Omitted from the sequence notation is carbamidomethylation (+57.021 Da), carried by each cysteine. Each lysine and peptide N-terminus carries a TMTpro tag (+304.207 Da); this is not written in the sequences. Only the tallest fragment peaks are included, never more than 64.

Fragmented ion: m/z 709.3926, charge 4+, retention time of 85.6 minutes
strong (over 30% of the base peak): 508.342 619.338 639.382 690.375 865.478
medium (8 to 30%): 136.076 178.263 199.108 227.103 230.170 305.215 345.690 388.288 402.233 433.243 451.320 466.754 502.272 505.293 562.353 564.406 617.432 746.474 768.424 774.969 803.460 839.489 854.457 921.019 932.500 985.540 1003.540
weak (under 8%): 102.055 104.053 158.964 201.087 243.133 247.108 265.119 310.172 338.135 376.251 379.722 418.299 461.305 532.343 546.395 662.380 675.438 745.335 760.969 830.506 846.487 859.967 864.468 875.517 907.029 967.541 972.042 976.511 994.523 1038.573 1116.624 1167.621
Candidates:
1) AENAIEALKEYEPEMGK: 0.99
Elemental formula: C107[13C]21H207N23[15N]6O39S | Calculated mass: 2833.5353 Da | Error: +2.1 ppm | Cleavages seen: 16 of 16 | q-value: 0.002 | Termini: one end was not made by the enzyme
Fragment annotation:
690.375 b4
865.478 y5
508.342 y2
639.382 y3
619.338 b3
451.320 y1
803.460 b5
227.103 internal-EP
433.243 y5 2+
839.489 b10 2+
985.540 b12 2+
746.474 internal-EALK
774.969 b9 2+
305.215 intact tag
562.353 internal-KE
199.108 internal-EP-CO
1003.540 b7
932.500 b6
768.424 y4
136.076 Y immonium
854.457 internal-KEYE
921.019 b11 2+
505.293 b2
617.432 internal-ALK
546.395 internal-LK
859.967 y9 2+
102.055 E immonium
243.133 internal-IE
675.438 internal-LKE
376.251 b1
976.511 y6-H2O
662.380 a4
994.523 y6
1116.624 b8
104.053 M immonium
201.087 internal-EA

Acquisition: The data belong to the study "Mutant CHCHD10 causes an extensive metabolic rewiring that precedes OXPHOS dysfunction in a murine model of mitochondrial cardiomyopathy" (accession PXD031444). The sample comes from Mus musculus. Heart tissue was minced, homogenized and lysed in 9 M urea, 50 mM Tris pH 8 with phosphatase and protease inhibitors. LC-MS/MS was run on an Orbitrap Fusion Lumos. Sample conditions: material: heart. Cleaved with trypsin. Instrument used: Orbitrap Fusion Lumos. Fragmentation used: HCD.